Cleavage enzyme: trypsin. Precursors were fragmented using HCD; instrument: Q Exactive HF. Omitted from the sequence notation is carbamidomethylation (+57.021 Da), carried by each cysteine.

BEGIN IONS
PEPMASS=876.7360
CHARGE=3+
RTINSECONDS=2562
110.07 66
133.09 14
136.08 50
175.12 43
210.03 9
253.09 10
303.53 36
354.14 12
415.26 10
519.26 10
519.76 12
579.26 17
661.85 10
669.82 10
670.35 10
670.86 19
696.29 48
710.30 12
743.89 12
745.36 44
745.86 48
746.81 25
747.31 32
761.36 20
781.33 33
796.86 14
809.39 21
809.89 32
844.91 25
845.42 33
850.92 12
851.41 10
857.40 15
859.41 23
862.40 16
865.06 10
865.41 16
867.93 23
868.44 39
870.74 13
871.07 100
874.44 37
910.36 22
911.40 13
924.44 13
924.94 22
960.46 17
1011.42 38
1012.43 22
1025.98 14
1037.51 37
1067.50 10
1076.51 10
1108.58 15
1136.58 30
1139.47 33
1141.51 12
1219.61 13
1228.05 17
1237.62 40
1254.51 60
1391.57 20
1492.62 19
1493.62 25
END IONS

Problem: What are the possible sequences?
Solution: RLETTCIYVTHDQTEAMTMGDR 99%

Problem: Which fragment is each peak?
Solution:
ion	m/z
imm H	110.07
imm Y	136.08
y1	175.12
int(HD)	253.09
int(THD)	354.14
b8++	519.26
b8++ iso1	519.76
y5	579.26
y12++	696.29
y6	710.30
b12++	745.36
b12++ iso1	745.86
y13++	746.81
y13++ iso1	747.31
b6	761.36
y7	781.33
b13++	809.39
b13++ iso1	809.89
b14-H2O++	850.92
b14-NH3++	851.41
precursor-H2O+++	870.74
precursor-NH3+++	871.07
b7	874.44
y8	910.36
b15++	924.44
b15++ iso1	924.94
y9	1011.42
b8	1037.51
b18-NH3++	1067.50
a9	1108.58
b9	1136.58
y10	1139.47
b19++	1141.51
b10-H2O	1219.61
y21-NH3++	1228.05
b10	1237.62
y11	1254.51
y12	1391.57
y13	1492.62
y13 iso1	1493.62